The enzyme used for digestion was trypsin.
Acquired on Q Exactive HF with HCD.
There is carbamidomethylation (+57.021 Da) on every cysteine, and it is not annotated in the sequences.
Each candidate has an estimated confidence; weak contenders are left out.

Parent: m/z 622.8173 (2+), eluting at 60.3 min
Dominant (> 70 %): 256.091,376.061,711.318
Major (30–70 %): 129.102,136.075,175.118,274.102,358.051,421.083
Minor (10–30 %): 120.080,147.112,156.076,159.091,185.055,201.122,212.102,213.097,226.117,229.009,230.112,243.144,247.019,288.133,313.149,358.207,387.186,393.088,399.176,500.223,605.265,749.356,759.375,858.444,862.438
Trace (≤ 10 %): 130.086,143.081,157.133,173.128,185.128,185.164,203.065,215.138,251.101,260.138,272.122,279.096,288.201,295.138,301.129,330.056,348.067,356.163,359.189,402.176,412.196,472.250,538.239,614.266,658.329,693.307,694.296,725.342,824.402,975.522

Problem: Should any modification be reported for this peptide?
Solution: No.

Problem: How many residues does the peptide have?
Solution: Residue count: 11.

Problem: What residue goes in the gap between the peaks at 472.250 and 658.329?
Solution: With a residue mass of 186.079, tryptophan (W) matches the gap of 186.079.

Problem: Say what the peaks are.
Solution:
y2 +PN	230.112
y3 +K	358.207
y4 +N	472.250
y5 +W	658.329
y6 +T	759.375
y7 +V	858.444
b2 +DS	203.065
b3 +A	274.102
b4 +L	387.186
y2-H2O	212.102
b2-H2O	185.055
b3-H2O	256.091
a4	359.189
internal TWN	402.176
W immonium	159.091

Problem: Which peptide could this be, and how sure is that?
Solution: DSALVTWNKPN (very high)

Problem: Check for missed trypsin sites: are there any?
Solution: No, none.

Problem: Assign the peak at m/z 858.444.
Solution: m/z: 858.444 | Ion: y7 | Description: the last 7 residues (VTWNKPN), charge 1+

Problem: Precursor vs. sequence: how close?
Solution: By calculation the m/z is 622.8171, which means an error of +0.3 ppm.